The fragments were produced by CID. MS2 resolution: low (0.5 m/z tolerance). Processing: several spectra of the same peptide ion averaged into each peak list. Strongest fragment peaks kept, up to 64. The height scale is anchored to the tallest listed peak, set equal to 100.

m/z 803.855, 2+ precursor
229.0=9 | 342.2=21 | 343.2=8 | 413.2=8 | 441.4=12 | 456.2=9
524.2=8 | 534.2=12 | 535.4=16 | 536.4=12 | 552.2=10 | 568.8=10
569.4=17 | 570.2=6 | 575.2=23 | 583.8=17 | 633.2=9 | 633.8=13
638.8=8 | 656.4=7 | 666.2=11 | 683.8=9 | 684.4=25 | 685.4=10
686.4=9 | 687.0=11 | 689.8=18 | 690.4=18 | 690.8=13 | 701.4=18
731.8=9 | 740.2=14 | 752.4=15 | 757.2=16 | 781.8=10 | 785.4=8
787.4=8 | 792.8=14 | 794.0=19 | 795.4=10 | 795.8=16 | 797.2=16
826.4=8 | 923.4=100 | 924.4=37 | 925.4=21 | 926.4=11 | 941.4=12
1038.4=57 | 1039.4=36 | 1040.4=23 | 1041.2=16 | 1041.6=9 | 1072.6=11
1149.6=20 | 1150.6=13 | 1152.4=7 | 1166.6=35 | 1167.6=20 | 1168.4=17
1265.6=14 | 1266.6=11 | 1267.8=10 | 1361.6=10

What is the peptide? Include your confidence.
1. VEIVQDPC(+57.02)MC(+57.02)EAR (prob. 99%)

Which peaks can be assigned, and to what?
{"535.4": "y(4)", "666.2": "y(5) +M", "826.4": "y(6) +C(+57.02)", "923.4": "y(7) +P", "1038.4": "y(8) +D", "1166.6": "y(9) +Q", "583.8": "y(9)²⁺", "1265.6": "y(10) +V", "689.8": "y(11)²⁺ +I", "342.2": "b(3) +VEI", "441.4": "b(4) +V", "569.4": "b(5) +Q", "684.4": "b(6) +D", "941.4": "b(8) +PC(+57.02)", "1072.6": "b(9) +M", "1361.6": "b(11) +C(+57.02)E", "656.4": "a(6)", "685.4": "b(6) isotope", "924.4": "y(7) isotope", "1039.4": "y(8) isotope", "1167.6": "y(9) isotope", "1266.6": "y(10) isotope"}

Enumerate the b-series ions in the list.
b3, b4, b5, b6, b8, b9 and b11.

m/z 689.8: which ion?
Ion y(11)²⁺ is the peak at m/z 689.8: the last 11 residues (IVQDPCMCEAR), charge 2+.